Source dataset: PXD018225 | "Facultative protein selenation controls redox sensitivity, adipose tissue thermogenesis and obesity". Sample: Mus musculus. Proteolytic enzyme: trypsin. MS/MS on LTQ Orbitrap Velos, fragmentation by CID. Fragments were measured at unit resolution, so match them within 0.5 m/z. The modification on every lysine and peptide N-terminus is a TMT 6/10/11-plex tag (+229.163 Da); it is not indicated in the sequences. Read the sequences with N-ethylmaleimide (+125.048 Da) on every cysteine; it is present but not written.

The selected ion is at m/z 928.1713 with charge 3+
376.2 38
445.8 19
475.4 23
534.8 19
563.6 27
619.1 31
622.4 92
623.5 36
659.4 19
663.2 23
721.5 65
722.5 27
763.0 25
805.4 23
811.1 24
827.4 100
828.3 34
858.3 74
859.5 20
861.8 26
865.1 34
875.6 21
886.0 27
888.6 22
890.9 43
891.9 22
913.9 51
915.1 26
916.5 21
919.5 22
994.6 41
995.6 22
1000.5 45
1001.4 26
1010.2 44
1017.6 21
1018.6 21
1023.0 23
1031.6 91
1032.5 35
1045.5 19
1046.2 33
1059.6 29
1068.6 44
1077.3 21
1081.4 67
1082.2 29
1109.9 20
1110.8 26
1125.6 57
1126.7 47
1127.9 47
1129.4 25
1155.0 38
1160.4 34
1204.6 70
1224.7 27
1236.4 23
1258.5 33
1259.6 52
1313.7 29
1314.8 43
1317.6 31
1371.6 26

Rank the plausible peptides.
EATQCIEELSAQGPLHVFVK, 99%

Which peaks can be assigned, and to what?
376.2 -> y1, 475.4 -> y2, 534.8 -> y7 2+, 622.4 -> y3, 623.5 -> y3 13C, 659.4 -> b4, 663.2 -> y10 2+, 721.5 -> y4, 722.5 -> y4 13C, 763.0 -> y12 2+, 827.4 -> y13 2+, 858.3 -> b13 2+ or y5, 1000.5 -> b6, 1001.4 -> b6 13C, 1023.0 -> b16-NH3 2+ or b16-H2O 2+, 1031.6 -> b16 2+, 1068.6 -> y7, 1081.4 -> b17 2+, 1125.6 -> y8, 1129.4 -> b7, 1155.0 -> b18 2+, 1204.6 -> b19 2+, 1258.5 -> b8, 1371.6 -> b9

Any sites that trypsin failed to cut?
There are none.

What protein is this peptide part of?
Eukaryotic translation initiation factor 4 gamma 3 (Eif4g3, Q80XI3), residues 1235 to 1254.

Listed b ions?
b4, b6, b7, b8, b9, b16, b17, b18 and b19.